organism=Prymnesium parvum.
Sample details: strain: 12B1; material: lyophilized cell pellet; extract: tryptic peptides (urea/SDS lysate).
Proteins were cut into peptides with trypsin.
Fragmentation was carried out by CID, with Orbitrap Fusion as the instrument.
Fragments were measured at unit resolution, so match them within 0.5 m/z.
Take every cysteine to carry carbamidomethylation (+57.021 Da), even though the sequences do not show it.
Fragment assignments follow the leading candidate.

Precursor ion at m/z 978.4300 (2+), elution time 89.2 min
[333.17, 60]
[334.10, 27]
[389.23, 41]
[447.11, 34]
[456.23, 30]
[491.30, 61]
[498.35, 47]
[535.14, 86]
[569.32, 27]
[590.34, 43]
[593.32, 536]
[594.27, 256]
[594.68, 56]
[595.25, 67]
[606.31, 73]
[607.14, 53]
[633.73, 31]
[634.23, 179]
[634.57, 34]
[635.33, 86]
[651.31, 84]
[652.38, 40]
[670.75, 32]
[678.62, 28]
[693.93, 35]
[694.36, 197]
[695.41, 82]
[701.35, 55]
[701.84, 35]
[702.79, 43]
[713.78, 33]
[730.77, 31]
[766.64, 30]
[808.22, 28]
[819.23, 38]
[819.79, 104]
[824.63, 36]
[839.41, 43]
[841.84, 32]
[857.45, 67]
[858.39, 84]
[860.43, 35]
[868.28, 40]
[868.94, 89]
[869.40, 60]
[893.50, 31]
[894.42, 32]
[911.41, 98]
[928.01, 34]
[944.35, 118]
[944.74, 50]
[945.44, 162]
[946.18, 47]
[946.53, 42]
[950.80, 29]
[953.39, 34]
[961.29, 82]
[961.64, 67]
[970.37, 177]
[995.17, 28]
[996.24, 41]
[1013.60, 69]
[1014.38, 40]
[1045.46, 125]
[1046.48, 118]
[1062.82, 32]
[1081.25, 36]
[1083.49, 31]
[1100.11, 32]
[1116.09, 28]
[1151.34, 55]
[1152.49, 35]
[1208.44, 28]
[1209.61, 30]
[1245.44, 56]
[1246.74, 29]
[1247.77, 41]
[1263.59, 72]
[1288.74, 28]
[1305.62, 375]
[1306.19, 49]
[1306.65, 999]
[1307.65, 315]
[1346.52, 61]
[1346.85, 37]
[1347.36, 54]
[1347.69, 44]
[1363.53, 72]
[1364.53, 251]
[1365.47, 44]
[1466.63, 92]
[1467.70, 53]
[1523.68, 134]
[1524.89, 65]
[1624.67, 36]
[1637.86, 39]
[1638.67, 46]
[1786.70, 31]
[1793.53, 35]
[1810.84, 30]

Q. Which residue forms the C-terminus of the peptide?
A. Lysine (K).

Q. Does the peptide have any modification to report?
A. Modifications to report: none.

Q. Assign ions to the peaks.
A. y2 (333.17) | b5 (491.30) | y4 (593.32) | y4 M+1 (594.27) | b6-NH3 (634.23) | b6 (651.31) | b6 M+1 (652.38) | y5 (694.36) | y5 M+1 (695.41) | y6-H2O (839.41) | y6 (857.45) | b8-NH3 (894.42) | b8 (911.41) | y7 (944.35) | precursor-NH3 2+ (970.37) | y8 (1045.46) | b11-NH3 (1245.44) | y10 (1305.62) | b12-NH3 (1346.52) | b12 (1363.53)

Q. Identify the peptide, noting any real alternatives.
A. GYVNGCPYTSYTPYWK (99%)

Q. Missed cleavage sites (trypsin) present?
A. None were missed.